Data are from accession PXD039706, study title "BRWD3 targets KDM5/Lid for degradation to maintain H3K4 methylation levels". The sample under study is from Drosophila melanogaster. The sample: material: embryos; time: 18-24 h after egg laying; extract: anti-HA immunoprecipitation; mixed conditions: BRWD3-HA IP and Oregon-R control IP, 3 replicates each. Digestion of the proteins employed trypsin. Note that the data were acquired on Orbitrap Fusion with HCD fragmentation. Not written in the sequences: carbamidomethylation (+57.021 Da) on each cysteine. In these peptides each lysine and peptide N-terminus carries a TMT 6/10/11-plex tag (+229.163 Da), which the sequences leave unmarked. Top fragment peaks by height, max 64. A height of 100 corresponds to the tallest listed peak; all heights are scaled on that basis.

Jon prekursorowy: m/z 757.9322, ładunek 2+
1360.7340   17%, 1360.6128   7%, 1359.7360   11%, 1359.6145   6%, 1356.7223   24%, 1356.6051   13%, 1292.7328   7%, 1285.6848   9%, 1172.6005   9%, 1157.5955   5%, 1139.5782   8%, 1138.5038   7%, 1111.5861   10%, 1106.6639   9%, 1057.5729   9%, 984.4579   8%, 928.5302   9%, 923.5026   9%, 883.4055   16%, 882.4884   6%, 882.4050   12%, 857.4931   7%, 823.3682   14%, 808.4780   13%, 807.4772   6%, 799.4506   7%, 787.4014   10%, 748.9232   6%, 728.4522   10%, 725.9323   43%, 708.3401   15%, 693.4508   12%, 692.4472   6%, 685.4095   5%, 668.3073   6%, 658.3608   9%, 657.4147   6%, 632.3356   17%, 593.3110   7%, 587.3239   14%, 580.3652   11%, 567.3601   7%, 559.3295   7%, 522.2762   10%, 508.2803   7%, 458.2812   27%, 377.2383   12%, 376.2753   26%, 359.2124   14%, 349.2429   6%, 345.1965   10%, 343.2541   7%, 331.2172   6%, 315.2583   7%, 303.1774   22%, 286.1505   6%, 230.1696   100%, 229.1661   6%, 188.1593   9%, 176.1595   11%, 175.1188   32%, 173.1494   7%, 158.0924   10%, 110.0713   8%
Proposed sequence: DLNLNM(ox)PVVVR [high, 90%]
Formula: C63[13C]4H116N17[15N]O19S | Mass error: +0.6 ppm | Explained intensity: 34% | Cleavages seen: 5 of 10 | Protein's organism: Drosophila melanogaster | Measured neutral mass: 1513.850 Da
Fragment assignments: cleaved tag = 230.1696 | prec-CH4SO++ = 725.9323 | y1 = 175.1188 | b2 = 458.2812 | b1 = 345.1965 | y1-NH3 = 158.0924 | y10-CH4SO = 1106.6639 | y9 = 1057.5729 | b5 = 799.4506 | a4 = 657.4147 | prec-H2O++ = 748.9232 | b6-CH4SO = 882.4884 | b4 = 685.4095